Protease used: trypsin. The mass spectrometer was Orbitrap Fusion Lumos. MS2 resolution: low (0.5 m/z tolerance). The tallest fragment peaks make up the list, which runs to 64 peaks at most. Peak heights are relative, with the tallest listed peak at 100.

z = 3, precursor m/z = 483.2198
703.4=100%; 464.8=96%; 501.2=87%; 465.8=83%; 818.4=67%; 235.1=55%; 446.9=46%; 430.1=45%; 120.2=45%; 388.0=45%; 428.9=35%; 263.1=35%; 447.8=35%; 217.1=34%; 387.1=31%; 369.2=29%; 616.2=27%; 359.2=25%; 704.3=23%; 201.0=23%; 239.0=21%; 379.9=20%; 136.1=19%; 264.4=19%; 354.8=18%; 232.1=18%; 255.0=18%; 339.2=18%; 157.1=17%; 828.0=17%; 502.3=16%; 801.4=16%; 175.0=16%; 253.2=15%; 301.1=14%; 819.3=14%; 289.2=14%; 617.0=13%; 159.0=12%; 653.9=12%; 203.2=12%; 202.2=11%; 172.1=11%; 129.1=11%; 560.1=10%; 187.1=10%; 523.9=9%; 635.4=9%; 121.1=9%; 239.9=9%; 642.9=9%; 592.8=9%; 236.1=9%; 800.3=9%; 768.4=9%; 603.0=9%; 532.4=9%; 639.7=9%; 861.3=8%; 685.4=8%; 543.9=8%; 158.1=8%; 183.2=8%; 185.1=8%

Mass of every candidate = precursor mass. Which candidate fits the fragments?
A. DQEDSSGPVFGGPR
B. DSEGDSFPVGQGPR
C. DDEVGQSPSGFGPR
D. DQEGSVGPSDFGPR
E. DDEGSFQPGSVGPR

Option: D; peptide: DQEGSVGPSDFGPR. The b and y ions that match come to 3 for A, 4 for B, 5 for C, 9 for D and 2 for E.

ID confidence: almost certain, 98%
Peak identities:
175.0  y1
388.0  y7 2+
603.0  y12 2+
430.1  b4
616.2  b6
560.1  b11 2+
157.1  y1-H2O
120.2  imm(F)
617.0  b6 iso1